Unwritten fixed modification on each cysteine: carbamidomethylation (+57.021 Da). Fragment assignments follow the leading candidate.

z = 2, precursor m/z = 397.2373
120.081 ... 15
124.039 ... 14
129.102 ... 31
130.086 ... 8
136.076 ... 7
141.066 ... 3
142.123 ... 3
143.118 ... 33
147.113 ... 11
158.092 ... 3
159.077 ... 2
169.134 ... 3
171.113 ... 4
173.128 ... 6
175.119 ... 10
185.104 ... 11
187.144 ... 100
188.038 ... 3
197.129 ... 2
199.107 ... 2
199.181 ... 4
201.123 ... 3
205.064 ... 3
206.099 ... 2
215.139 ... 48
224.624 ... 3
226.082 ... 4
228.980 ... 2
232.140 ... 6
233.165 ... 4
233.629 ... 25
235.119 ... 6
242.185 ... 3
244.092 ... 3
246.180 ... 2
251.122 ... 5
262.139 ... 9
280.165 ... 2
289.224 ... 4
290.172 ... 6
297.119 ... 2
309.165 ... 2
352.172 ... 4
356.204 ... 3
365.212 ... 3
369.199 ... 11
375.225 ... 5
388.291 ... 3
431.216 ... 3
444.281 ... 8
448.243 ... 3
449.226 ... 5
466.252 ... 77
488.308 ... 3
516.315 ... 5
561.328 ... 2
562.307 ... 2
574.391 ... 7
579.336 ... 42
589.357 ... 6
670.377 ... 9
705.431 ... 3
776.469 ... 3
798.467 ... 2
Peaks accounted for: y1-NH3 at 158.09; y1 at 175.12; a2 at 187.14; b2-H2O at 197.13; b2 at 215.14; y2 at 232.14; y4++ at 233.63; int. PH at 235.12; y5++ at 290.17; y3-NH3 at 352.17; y3 at 369.20; y4-H2O at 448.24; y4-NH3 at 449.23; y4 at 466.25; y5-NH3 at 562.31; y5 at 579.34
Putative IDs:
* TLLPHGR (prob. 0.99)
PTMs: none
Monoisotopic mass: 792.4606 Da
Share of listed intensity explained: 56%
Cleavages seen: 5 of 6
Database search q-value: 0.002
Precursor neutral mass: 792.460 Da
Cleavage: one end was not made by the enzyme

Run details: Experimental condition: organism: Metallosphaera javensis; material: whole cells; treatment: none (host monoculture). The sample was digested using trypsin. Setup: Orbitrap Exploris 480, HCD.